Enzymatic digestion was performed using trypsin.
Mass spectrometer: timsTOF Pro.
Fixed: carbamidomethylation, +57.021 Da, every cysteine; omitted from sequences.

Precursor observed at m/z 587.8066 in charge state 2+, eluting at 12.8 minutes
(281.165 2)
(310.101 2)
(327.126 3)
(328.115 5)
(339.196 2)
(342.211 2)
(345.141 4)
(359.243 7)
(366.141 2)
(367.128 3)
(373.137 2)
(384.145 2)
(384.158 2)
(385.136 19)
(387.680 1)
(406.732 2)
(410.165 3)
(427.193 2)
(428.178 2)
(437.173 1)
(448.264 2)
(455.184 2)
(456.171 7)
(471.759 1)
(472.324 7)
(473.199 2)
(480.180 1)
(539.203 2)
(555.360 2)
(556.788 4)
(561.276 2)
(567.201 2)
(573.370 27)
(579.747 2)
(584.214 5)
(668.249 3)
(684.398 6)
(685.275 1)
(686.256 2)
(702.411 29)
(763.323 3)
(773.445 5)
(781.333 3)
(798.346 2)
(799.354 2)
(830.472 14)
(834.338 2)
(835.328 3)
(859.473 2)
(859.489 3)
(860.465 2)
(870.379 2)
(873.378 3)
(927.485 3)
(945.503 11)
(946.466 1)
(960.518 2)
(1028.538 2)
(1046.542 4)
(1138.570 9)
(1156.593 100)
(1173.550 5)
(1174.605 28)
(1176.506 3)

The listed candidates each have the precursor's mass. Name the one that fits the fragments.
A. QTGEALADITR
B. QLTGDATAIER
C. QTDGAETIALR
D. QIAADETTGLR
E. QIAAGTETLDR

Answer: C
For the b and y ions, the match counts are 2 for A, 1 for B, 10 for C, 1 for D and 1 for E.

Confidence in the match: very strong
Annotated peaks: y3 (359.243), y4 (472.324), y5 (573.370), y6 (702.411), y7 (773.445), y8 (830.472), y9 (945.503), y10 (1046.542), b3 (345.141), b5 (473.199), y3-NH3 (342.211), y5-H2O (555.360), y6-H2O (684.398), y8-H2O++ (406.732), y9-H2O (927.485), y10-H2O (1028.538), b3-H2O (327.126), b3-NH3 (328.115), b4-H2O (384.145), b4-NH3 (385.136), b5-H2O (455.184), b5-NH3 (456.171), b7-H2O (685.275), b7-NH3 (686.256), b8-NH3 (799.354), b9-NH3 (870.379), parent (1174.605), int. DGAE (373.137)